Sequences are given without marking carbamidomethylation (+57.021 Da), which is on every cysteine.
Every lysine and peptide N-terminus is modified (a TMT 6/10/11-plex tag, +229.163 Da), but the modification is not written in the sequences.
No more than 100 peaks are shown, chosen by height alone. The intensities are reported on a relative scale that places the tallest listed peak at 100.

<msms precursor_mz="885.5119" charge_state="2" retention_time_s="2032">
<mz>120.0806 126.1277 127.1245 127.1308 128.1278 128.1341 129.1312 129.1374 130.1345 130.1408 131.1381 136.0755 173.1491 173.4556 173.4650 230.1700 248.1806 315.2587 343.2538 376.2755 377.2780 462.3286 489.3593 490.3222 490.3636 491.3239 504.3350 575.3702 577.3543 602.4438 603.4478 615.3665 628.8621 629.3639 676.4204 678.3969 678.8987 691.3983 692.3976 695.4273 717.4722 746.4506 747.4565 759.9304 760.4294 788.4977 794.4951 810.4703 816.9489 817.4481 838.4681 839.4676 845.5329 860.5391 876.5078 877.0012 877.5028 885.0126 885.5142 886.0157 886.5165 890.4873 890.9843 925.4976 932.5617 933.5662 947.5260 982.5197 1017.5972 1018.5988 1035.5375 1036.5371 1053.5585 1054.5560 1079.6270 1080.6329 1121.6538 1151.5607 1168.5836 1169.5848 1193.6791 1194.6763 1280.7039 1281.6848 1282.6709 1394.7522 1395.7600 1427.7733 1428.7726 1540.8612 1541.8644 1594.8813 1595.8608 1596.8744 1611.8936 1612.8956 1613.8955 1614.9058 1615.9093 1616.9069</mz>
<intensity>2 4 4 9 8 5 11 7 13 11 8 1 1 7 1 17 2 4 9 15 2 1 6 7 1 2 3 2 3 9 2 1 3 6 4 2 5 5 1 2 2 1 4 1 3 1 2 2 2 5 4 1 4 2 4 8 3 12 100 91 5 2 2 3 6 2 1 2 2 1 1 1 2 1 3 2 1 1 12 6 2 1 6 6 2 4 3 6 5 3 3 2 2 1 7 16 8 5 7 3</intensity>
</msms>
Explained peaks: y_1 +K at 376.2755 | y_2 +L at 489.3593 | y_3 +L at 602.4438 | y_4 +D at 717.4722 | y_6 +GA at 845.5329 | y_7 +S at 932.5617 | y_8 +F at 1079.6270 | y_9 +N at 1193.6791 | y_10 +S at 1280.7039 | y_11 +F at 1427.7733 | b_1 +L at 343.2538 | b_2 +F at 490.3222 | b_3 +S at 577.3543 | b_4 +N at 691.3983 | b_5 +F at 838.4681 | b_6 +S at 925.4976 | b_7 +G at 982.5197 | b_8 +A at 1053.5585 | b_9 +D at 1168.5836 | b_11 +LL at 1394.7522 | b_8-18 at 1035.5375 | b_9-17 at 1151.5607 | a_1 at 315.2587 | a_2 at 462.3286 | a_5 at 810.4703 | precursor-18^2+ at 876.5078 | precursor-17^2+ at 877.0012 | precursor^2+ at 885.5142 | imm. F at 120.0806 | cleaved tag at 230.1700 | reporter ion at 126.1277 | reporter ion at 127.1245 | reporter ion at 127.1308 | reporter ion at 128.1278 | reporter ion at 128.1341 | reporter ion at 129.1312 | reporter ion at 129.1374 | reporter ion at 130.1345 | reporter ion at 130.1408 | reporter ion at 131.1381 | y_1 iso1 at 377.2780 | y_2 iso1 at 490.3636 | b_2 iso1 at 491.3239 | y_3 iso1 at 603.4478 | b_4 iso1 at 692.3976 | b_5 iso1 at 839.4676 | precursor-17^2+ iso1 at 877.5028 | precursor^2+ iso1 at 886.0157 | precursor^2+ iso2 at 886.5165 | y_7 iso1 at 933.5662 | b_8-18 iso1 at 1036.5371 | b_8 iso1 at 1054.5560 | y_8 iso1 at 1080.6329 | b_9 iso1 at 1169.5848 | y_9 iso1 at 1194.6763 | b_11 iso1 at 1395.7600 | y_11 iso1 at 1428.7726
Proposed peptide: LFSNFSGADLLK
Est. probability: 0.99
Monoisotopic mass: 1769.0129 Da
Precursor error: -2.1 ppm
Explained intensity: 75%
Bonds covered: 11 of 11
From protein: Upstream-binding protein 1 (UBP1, Q9NZI7)
Taxon: Homo sapiens

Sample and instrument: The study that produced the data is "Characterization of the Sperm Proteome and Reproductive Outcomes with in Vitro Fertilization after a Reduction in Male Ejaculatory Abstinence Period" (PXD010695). Source species: Homo sapiens. Conditions of this sample: material: sperm from semen; clinical group: normal. Digestion protease: trypsin. Tandem mass spectra were obtained on Orbitrap Fusion by means of HCD fragmentation.